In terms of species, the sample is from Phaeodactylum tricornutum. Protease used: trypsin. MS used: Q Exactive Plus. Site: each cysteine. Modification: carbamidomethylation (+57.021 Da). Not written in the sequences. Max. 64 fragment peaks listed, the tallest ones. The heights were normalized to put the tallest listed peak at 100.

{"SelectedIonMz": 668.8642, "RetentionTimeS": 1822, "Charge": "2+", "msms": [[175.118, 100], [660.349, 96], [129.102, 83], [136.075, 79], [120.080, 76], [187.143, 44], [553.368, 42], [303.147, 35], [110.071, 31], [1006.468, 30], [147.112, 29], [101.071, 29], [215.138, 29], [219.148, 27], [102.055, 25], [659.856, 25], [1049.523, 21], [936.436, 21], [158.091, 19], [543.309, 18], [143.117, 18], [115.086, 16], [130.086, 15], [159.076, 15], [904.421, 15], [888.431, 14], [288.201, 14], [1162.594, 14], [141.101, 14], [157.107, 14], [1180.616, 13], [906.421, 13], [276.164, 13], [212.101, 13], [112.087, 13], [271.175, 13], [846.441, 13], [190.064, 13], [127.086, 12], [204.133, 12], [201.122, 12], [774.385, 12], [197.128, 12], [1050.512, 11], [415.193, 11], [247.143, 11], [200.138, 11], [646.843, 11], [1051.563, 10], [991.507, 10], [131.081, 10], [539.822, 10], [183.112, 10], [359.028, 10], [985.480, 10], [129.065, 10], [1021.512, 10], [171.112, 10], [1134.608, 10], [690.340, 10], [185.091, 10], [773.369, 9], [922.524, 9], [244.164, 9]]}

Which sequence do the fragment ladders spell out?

For the precursor at m/z 668.8642 in charge state 2+, the neutral mass is 1335.714 Da.

Here is the y series, read from the C-terminus and starting from water plus a proton (19.018):
y1 175.118: +156.100 = R
y2 288.201: +113.083 = L/I
y? 922.524: +634.323 = an open gap
y? 1051.563: +129.039 = E
y? 1180.616: +129.053 = E
MH+ minus the last y ion: 156.11 = R

Stepping through the b ions from the N-terminus, beginning from a proton (1.007):
b? 415.193: +414.186 = an open gap
b? 773.369: +358.176 = an open gap
b? 936.436: +163.067 = Y
b? 1049.523: +113.087 = L/I
b? 1162.594: +113.071 = L/I
Between the last b ion and the whole peptide (MH+ - H2O): 156.12 = R

The steps fix REE[358.176]YLLR, where a mass stands for residues that they leave open. Leu and Ile weigh the same, so both are written L.

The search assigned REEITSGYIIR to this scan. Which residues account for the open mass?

358.176 Da is ITSG, whose residues add up to 358.185.
The whole peptide comes to 1335.715 Da, against 1335.714 measured.

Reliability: 99%
Peak labels: y1 at 175.118, y2 at 288.201, y8 at 922.524, y9 at 1051.563, y10 at 1180.616, b3 at 415.193, b7 at 773.369, b8 at 936.436, b9 at 1049.523, b10 at 1162.594, y1-H2O at 157.107, y1-NH3 at 158.091, y2-NH3 at 271.175, a10 at 1134.608, p-H2O²⁺ at 659.856, p-NH3²⁺ at 660.349, imm. E at 102.055, imm. R-NH3 at 112.087, imm. Y at 136.075